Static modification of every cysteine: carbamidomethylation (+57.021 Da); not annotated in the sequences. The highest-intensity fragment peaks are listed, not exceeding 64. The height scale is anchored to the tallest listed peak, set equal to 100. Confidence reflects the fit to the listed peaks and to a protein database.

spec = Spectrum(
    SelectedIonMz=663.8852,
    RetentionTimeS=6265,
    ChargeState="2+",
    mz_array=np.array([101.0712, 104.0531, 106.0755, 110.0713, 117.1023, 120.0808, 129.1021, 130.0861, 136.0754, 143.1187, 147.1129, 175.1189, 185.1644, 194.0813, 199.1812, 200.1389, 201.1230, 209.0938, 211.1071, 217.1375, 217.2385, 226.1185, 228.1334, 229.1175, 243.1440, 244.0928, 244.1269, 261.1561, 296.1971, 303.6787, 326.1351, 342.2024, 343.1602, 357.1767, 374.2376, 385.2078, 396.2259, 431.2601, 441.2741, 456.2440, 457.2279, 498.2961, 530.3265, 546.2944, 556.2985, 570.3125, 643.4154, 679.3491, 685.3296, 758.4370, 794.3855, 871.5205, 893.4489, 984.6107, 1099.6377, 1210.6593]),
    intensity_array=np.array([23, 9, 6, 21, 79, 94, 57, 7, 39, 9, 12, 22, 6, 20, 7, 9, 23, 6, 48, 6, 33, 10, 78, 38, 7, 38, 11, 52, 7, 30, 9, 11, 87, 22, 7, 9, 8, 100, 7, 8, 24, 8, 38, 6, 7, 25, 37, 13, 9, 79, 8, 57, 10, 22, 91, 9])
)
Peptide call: VQDLLDLVGLNK (0.99)
Mods: none
Chemical formula: C59H103N15O19
Mass error: +0.3 ppm
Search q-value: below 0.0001
From protein: Oligopeptide transport ATP-binding protein OppF (oppF, P72479)
Protein's organism: Streptococcus mutans
Observed mass: 1325.756 Da
Labelled peaks:
- 431.2601: y4
- 1099.6377: y10
- 343.1602: b3
- 758.4370: y7
- 228.1334: b2
- 129.1021: y1-H2O
- 871.5205: y8
- 261.1561: y2
- 211.1071: b2-NH3
- 530.3265: y5
- 229.1175: internal-DL
- 244.0928: internal-QD
- 643.4154: y6
- 457.2279: internal-DLLD
- 101.0712: imm Q
- 201.1230: internal-DL-CO
- 357.1767: internal-QDL
- 984.6107: y9
- 147.1129: y1
- 342.2024: internal-DLL
- 244.1269: y2-NH3
- 200.1389: a2
- 326.1351: b3-NH3
- 1210.6593: y11-NH3
- 385.2078: internal-DLVG
- 456.2440: b4
- 130.0861: y1-NH3
- 374.2376: y3
- 243.1440: y2-H2O

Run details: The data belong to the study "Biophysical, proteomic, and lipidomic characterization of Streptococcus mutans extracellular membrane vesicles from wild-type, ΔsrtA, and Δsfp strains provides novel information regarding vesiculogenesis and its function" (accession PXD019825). The sample was sourced from Streptococcus mutans serotype C. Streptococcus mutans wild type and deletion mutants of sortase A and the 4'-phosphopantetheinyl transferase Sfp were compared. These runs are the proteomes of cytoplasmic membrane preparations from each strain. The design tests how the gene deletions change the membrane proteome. Sample conditions: material: cytoplasmic membrane; medium: Terleckyj defined medium; genotype: wild type. Digest: trypsin. Acquisition was done on Q Exactive HF.